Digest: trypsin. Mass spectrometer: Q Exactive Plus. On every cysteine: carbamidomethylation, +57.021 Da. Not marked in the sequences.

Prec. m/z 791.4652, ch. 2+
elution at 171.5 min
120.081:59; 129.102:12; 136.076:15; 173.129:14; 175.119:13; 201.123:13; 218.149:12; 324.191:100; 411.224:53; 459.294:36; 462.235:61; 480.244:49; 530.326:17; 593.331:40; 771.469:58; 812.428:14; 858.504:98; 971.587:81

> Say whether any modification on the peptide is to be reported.
Yes, it has cyclisation to pyroglutamate on the N-terminus.

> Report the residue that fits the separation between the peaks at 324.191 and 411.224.
The distance between the peaks is 87.033, which fits the residue mass of serine (S), 87.032.

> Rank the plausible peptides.
(pyro)-QVLSSLLSGALAGALAK
Est. probability: 0.99

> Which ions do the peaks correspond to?
y2 218.149; y5 459.294; y6 530.326; y9 771.469; y10 858.504; y11 971.587; b3 324.191; b4 411.224; y1-H2O 129.102; y2-NH3 201.123; b5-H2O 480.244; b6-H2O 593.331

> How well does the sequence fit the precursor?
The expected m/z is 791.4642, making the error +1.3 ppm.